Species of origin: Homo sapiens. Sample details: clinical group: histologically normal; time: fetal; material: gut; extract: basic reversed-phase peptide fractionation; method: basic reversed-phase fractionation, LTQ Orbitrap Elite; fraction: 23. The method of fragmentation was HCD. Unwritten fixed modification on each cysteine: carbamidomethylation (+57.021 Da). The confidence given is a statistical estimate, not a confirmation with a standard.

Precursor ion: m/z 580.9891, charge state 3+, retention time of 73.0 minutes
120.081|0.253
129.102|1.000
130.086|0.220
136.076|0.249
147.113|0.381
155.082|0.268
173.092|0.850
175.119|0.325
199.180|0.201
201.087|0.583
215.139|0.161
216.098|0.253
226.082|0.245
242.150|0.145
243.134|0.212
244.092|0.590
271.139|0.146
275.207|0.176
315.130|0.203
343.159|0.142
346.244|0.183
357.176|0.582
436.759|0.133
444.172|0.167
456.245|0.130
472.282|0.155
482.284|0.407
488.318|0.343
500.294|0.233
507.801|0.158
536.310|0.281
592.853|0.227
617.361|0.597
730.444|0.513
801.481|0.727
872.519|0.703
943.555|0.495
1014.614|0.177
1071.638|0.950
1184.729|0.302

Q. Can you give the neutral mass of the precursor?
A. Take the m/z, subtract 1.00728, multiply what remains by 3, and you get 1739.945 Da.

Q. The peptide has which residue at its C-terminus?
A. Lysine, i.e. K.

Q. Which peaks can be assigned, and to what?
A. 129.102 is y1-H2O; 130.086 is y1-NH3; 147.113 is y1; 173.092 is a2; 201.087 is b2; 215.139 is int. EL-CO; 216.098 is int. EN-CO; 226.082 is int. EN-H2O; 242.150 is int. LGA; 243.134 is int. EL; 244.092 is int. EN; 271.139 is int. GAAA; 275.207 is y2; 315.130 is b3; 343.159 is int. EAAA; 346.244 is y3; 357.176 is int. NEL; 436.759 is y9^2+; 444.172 is b4; 472.282 is y10^2+; 488.318 is y5; 507.801 is y11^2+; 536.310 is y12^2+; 592.853 is y13^2+; 617.361 is y6; 730.444 is y7; 801.481 is y8; 872.519 is y9; 943.555 is y10

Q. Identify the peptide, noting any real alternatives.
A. AENELLGAAAAIEAAAKK
Conf.: 99%
Other contenders: n/a

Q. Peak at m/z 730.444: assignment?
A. The identity of the m/z 730.444 peak is y7: the last 7 residues (IEAAAKK), charge 1+.